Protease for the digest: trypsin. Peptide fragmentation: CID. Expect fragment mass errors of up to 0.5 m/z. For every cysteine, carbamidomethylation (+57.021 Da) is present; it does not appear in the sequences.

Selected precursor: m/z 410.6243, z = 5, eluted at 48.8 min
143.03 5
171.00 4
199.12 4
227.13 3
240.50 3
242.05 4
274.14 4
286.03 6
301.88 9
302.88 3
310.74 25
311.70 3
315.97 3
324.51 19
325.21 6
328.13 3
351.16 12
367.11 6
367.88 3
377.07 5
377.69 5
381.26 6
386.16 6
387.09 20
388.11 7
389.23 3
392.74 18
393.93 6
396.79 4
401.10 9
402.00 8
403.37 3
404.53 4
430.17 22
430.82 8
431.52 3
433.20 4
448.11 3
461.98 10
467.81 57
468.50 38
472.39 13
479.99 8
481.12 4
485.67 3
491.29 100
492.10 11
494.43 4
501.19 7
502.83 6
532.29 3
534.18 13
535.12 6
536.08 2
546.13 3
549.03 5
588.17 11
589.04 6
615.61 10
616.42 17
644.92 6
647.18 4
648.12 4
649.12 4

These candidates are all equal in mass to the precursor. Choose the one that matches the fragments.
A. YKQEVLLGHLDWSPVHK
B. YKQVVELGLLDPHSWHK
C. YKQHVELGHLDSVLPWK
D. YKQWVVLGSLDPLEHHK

A - YKQEVLLGHLDWSPVHK. Ion matches (b and y): 21 for A, 5 for B, 3 for C and 5 for D.

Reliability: highly likely, 95%
Explained peaks: 491.29: y8++, 392.74: y10+++, 588.17: y10++